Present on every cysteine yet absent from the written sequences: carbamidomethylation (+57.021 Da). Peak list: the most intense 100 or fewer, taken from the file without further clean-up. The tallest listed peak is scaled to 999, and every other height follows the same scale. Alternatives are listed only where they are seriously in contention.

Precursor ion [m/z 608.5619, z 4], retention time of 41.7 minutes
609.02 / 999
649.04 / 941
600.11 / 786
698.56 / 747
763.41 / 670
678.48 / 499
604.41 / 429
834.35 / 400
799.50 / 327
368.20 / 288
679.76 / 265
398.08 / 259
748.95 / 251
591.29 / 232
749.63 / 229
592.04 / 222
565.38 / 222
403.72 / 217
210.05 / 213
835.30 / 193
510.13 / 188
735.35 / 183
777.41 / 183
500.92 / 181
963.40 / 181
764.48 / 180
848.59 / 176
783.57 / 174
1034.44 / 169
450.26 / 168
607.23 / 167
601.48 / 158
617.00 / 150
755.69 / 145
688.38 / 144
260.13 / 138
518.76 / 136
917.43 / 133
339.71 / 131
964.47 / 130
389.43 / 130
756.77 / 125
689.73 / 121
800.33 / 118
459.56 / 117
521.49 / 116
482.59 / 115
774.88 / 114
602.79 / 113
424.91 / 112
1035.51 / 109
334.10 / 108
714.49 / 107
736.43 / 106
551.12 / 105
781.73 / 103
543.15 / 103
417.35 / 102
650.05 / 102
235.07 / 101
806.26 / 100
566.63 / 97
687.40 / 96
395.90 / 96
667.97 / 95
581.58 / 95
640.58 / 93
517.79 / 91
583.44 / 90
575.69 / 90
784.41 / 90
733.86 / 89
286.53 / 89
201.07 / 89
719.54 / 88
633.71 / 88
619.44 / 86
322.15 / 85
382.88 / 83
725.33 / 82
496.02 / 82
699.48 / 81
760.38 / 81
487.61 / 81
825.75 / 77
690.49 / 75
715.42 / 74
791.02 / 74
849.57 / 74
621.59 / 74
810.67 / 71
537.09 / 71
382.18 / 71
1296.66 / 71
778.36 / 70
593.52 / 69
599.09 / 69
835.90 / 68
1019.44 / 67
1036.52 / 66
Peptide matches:
#1 TRDLGGYATTVDFADAVIDKFR [secure, 99%]
Mass error: +0.2 ppm; Bond coverage: 15 of 21; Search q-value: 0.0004; Protein: Probable isocitrate dehydrogenase [NAD] subunit beta, mitochondrial (idhb-1, Q93353); Position in protein: 357-378; Neutral mass: 2430.218 Da
Identified fragments: 322.15 -> y2, 450.26 -> y3, 565.38 -> y4, 678.48 -> y5, 777.41 -> y6, 389.43 -> y6^2, 848.59 -> y7, 424.91 -> y7^2, 963.40 -> y8, 1034.44 -> y9, 1296.66 -> y11, 649.04 -> y11^2, 698.56 -> y12^2, 748.95 -> y13^2, 799.50 -> y14^2, 543.15 -> b5, 600.11 -> b6, 763.41 -> b7, 382.18 -> b7^2, 834.35 -> b8, 518.76 -> b10^2, 760.38 -> y6-NH3, 917.43 -> b9-H2O, 1019.44 -> b10-NH3, 735.35 -> b14^2 or a7, 604.41 -> parent-H2O^4, 764.48 -> b7 M+1, 778.36 -> y6 M+1, 835.30 -> b8 M+1, 849.57 -> y7 M+1, 964.47 -> y8 M+1, 1035.51 -> y9 M+1

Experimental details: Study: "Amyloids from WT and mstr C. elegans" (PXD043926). In terms of species, the sample is from Caenorhabditis elegans. Experimental condition: strain: N2; genotype: wild type; material: whole worms; time: young adult; extract: amyloid enrichment (water-recovered, NaCl-precipitated insoluble fraction). Proteins were subjected to digestion with trypsin. Setup: Orbitrap Fusion Lumos, HCD. Fragment masses are of low resolution, good to about 0.5 m/z.